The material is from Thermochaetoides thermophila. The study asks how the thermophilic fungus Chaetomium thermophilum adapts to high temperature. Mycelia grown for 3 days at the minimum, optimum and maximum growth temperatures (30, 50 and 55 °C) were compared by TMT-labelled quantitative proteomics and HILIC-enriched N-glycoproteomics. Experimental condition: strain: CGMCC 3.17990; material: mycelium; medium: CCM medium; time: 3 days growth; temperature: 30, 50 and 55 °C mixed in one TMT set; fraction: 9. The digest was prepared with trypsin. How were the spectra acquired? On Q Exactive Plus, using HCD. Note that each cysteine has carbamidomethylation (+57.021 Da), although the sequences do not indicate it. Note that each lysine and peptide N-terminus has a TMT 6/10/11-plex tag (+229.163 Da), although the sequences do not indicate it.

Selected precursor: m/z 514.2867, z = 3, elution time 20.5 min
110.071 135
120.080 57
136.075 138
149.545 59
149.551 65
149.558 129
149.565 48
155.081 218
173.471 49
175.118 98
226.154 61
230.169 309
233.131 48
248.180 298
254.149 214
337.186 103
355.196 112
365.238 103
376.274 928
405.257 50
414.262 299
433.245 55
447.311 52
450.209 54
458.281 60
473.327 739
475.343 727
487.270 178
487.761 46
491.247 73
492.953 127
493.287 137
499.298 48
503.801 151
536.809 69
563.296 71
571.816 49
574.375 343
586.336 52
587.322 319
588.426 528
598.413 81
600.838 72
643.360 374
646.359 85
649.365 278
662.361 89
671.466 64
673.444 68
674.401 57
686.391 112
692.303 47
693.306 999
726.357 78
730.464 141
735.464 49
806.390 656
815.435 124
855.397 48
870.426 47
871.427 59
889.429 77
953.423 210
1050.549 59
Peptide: TCSDLM[Oxidation]LVK
How sure: very strong, 99%
Lower-ranked matches: none found
PTMs: oxidation on M6
Calculated mass: 1539.8406 Da
Precursor mass error: -1.5 ppm
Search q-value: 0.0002
Organism: Chaetomium thermophilum
Observed mass: 1539.838 Da
Order not fixed by the main ion series: T1-C2, S3-D4
Ion assignments: y1 +K (376.274), y2 +V (475.343), y3 +L (588.426), y4 +M[Oxidation] (735.464), b2 +TC (491.247), b4 +SD (693.306), b5 +L (806.390), b6 +M[Oxidation] (953.423), y4-64 (671.466), b6-64 (889.429), prec-64^3 (492.953), intact tag (230.169), prec-64^3 iso1 (493.287)